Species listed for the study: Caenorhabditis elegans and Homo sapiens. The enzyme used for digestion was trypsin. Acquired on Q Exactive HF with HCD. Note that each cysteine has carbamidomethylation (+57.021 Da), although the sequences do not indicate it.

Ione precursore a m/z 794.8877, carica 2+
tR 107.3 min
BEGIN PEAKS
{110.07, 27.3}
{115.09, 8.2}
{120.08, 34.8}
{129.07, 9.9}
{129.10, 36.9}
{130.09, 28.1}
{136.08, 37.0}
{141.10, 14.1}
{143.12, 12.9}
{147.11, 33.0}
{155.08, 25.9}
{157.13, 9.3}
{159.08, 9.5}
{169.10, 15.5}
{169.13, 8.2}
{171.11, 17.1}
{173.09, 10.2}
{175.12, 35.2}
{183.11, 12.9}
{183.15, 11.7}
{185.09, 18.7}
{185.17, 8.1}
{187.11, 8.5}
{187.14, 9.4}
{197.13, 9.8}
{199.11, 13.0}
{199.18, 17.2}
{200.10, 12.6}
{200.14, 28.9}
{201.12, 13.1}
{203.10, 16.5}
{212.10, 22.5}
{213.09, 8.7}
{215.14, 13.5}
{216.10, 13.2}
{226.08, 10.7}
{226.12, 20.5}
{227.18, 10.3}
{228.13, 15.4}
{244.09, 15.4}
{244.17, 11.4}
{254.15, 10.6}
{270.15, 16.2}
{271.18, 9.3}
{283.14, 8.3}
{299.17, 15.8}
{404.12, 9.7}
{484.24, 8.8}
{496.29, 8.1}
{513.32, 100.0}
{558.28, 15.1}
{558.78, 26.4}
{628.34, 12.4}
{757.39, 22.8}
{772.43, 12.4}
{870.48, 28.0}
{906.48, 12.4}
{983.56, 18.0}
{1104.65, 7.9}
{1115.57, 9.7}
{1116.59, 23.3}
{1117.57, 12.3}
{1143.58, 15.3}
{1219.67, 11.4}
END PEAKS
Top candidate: TTNECLLEDPLQR [0.99]
Mods: only the fixed ones | Backbone bonds with an ion: 8 of 12 | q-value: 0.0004 | Observed mass: 1587.761 Da
Ions assigned:
BEGIN PEAKS
{110.07, 27.3} [unknown]
{115.09, 8.2} [unknown]
{120.08, 34.8} [unknown]
{129.07, 9.9} [unknown]
{129.10, 36.9} [unknown]
{130.09, 28.1} [unknown]
{136.08, 37.0} [unknown]
{141.10, 14.1} [unknown]
{143.12, 12.9} [unknown]
{147.11, 33.0} [unknown]
{155.08, 25.9} [unknown]
{157.13, 9.3} [unknown]
{159.08, 9.5} [unknown]
{169.10, 15.5} [unknown]
{169.13, 8.2} [unknown]
{171.11, 17.1} [unknown]
{173.09, 10.2} [unknown]
{175.12, 35.2} [y1]
{183.11, 12.9} [unknown]
{183.15, 11.7} [unknown]
{185.09, 18.7} [b2-H2O]
{185.17, 8.1} [unknown]
{187.11, 8.5} [unknown]
{187.14, 9.4} [unknown]
{197.13, 9.8} [unknown]
{199.11, 13.0} [unknown]
{199.18, 17.2} [unknown]
{200.10, 12.6} [unknown]
{200.14, 28.9} [unknown]
{201.12, 13.1} [unknown]
{203.10, 16.5} [b2]
{212.10, 22.5} [unknown]
{213.09, 8.7} [unknown]
{215.14, 13.5} [unknown]
{216.10, 13.2} [unknown]
{226.08, 10.7} [unknown]
{226.12, 20.5} [unknown]
{227.18, 10.3} [unknown]
{228.13, 15.4} [unknown]
{244.09, 15.4} [unknown]
{244.17, 11.4} [unknown]
{254.15, 10.6} [unknown]
{270.15, 16.2} [unknown]
{271.18, 9.3} [unknown]
{283.14, 8.3} [unknown]
{299.17, 15.8} [unknown]
{404.12, 9.7} [internal-NEC]
{484.24, 8.8} [unknown]
{496.29, 8.1} [y4-NH3]
{513.32, 100.0} [y4]
{558.28, 15.1} [unknown]
{558.78, 26.4} [unknown]
{628.34, 12.4} [y5]
{757.39, 22.8} [y6]
{772.43, 12.4} [unknown]
{870.48, 28.0} [y7]
{906.48, 12.4} [unknown]
{983.56, 18.0} [y8]
{1104.65, 7.9} [unknown]
{1115.57, 9.7} [unknown]
{1116.59, 23.3} [unknown]
{1117.57, 12.3} [unknown]
{1143.58, 15.3} [y9]
{1219.67, 11.4} [unknown]
END PEAKS